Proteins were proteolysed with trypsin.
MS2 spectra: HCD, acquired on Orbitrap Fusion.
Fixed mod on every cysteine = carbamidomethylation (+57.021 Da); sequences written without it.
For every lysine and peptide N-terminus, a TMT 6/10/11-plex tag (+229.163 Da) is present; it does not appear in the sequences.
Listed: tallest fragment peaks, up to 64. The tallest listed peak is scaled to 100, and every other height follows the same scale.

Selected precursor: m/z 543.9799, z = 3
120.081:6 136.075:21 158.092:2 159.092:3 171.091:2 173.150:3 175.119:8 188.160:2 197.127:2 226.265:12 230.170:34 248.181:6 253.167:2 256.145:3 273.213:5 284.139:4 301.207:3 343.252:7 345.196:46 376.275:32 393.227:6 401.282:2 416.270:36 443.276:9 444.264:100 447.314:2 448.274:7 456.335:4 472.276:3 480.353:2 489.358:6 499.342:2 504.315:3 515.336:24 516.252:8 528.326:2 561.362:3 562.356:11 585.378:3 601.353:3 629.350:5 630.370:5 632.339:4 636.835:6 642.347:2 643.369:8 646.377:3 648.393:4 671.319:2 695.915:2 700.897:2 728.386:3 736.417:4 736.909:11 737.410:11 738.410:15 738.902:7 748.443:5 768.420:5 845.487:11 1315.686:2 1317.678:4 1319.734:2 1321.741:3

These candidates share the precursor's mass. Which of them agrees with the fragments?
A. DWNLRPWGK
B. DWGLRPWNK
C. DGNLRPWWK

C.

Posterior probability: 99%
Identified fragments:
- 159.092: immonium W
- 230.170: cleaved tag
- 345.196: b1
- 376.275: y1
- 393.227: b5^2
- 516.252: b3
- 562.356: y2
- 601.353: a4
- 629.350: b4
- 643.369: y8^2
- 748.443: y3
- 768.420: b5-17
- 845.487: y4